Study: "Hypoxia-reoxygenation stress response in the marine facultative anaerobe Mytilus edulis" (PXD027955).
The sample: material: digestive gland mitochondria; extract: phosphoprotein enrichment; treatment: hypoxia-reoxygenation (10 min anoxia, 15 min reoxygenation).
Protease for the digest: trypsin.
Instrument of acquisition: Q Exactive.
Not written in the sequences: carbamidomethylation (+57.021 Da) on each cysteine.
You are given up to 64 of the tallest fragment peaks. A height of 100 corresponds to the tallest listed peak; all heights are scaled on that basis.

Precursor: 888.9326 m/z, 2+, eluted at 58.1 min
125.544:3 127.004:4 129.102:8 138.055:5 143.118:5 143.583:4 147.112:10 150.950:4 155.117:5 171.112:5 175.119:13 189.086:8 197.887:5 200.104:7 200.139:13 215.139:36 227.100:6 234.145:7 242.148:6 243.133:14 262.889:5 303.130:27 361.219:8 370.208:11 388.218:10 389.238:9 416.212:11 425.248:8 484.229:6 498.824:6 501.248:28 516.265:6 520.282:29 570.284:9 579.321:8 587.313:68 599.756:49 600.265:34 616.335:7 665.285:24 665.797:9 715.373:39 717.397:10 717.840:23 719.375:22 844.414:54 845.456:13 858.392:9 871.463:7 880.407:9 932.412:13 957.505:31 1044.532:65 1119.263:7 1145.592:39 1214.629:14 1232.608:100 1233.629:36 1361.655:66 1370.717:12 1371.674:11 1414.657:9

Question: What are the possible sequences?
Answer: TSNIESTSIEQPESVR
Certainty: very strong

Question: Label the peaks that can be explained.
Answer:
1232.608	y11
587.313	y5
1361.655	y12
1044.532	y9
844.414	y7
715.373	y6
215.139	IE-CO internal
957.505	y8
303.130	b3
243.133	IE internal
175.119	y1
416.212	b4
388.218	a4
570.284	y5-NH3
361.219	y3
189.086	b2

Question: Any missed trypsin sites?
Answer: No missed cleavages.

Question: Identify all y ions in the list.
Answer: y1, y3, y5, y6, y7, y8, y9, y11 and y12.

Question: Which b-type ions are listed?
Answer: b2, b3 and b4.

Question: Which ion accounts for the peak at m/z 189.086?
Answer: Peak m/z 189.086 -> b2: the first 2 residues (TS), charge 1+.